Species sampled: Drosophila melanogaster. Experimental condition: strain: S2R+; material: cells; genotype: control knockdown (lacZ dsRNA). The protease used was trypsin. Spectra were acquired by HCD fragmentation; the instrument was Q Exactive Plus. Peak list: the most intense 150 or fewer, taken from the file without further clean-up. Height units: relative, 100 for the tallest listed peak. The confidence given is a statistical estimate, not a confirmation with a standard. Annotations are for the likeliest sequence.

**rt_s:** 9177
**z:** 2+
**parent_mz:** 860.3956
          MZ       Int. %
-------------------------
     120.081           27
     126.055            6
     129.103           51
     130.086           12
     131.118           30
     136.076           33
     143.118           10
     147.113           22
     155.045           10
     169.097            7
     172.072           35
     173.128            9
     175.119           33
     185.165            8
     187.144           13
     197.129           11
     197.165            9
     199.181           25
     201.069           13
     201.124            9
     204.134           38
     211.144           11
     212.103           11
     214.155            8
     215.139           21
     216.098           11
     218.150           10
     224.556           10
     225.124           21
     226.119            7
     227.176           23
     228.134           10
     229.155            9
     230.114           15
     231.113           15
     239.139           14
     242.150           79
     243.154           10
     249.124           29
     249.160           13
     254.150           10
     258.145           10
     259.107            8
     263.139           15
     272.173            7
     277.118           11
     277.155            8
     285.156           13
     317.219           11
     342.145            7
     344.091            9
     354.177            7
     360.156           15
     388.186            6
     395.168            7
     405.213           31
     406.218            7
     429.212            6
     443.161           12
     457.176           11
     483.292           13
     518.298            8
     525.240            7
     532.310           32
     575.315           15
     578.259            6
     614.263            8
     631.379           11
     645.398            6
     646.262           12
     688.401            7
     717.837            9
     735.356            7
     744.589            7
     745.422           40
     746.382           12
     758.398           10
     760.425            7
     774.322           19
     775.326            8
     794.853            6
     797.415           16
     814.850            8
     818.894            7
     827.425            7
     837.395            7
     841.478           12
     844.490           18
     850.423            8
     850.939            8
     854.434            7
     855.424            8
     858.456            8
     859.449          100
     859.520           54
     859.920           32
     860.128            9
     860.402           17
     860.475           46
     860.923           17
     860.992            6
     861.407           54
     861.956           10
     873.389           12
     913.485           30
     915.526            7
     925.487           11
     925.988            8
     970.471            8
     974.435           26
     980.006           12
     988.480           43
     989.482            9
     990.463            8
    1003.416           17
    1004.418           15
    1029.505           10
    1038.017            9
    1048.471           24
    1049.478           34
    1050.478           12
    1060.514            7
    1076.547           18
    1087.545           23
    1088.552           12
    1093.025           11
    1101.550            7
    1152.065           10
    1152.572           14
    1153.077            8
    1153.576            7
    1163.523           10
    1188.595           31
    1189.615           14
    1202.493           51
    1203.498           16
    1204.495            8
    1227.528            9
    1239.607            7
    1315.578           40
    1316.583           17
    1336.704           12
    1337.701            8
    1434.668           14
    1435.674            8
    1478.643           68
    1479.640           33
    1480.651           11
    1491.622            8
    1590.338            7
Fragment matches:
175.119 → y1 +R
646.262 → y4 +ENC(nem)
774.322 → y5 +Q
873.389 → y6 +V
974.435 → y7 +T
1202.493 → y8 +C(nem)
1315.578 → y9 +L
1478.643 → y10 +Y
242.150 → b2 +LQ
405.213 → b3 +Y
518.298 → b4 +L
794.853 → y11-H2O++
225.124 → b2-NH3
388.186 → b3-NH3
214.155 → a2
136.076 → imm Y
243.154 → b2 13C
406.218 → b3 13C
775.326 → y5 13C
1203.498 → y8 13C
1204.495 → y8 13C2
1316.583 → y9 13C
1479.640 → y10 13C
1480.651 → y10 13C2
Matches: {"LQYLC(nem)TVQENC(nem)R": "99%"}
Modified residues: N-ethylmaleimide on C5 and N-ethylmaleimide on C11; Formula: C73H114N20O24S2; Monoisotopic mass: 1718.7756 Da; Share of listed intensity explained: 23%; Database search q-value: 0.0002; Taxon: Drosophila melanogaster